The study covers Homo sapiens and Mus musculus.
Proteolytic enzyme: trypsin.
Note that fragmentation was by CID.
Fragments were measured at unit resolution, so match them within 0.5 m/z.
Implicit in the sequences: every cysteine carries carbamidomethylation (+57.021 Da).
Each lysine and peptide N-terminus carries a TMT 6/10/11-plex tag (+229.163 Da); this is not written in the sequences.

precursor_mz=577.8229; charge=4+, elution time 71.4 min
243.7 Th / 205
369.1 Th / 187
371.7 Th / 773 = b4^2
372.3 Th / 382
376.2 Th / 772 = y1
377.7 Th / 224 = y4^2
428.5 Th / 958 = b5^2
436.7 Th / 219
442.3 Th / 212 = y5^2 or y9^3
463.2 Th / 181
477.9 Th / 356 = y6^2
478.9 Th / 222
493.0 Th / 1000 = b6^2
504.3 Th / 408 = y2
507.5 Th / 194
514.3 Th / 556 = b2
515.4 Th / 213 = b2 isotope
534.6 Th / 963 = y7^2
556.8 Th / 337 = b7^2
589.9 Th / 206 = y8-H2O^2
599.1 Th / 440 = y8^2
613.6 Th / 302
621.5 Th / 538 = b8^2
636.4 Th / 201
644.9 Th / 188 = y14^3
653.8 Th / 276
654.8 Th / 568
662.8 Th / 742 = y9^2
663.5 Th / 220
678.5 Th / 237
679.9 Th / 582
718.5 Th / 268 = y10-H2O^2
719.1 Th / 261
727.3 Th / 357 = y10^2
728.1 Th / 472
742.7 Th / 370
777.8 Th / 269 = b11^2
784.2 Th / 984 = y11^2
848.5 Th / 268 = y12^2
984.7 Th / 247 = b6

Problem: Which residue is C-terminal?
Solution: The residue is lysine (K).

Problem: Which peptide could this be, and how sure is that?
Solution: FHVELEQELAELHQK
Assignment confidence: 99%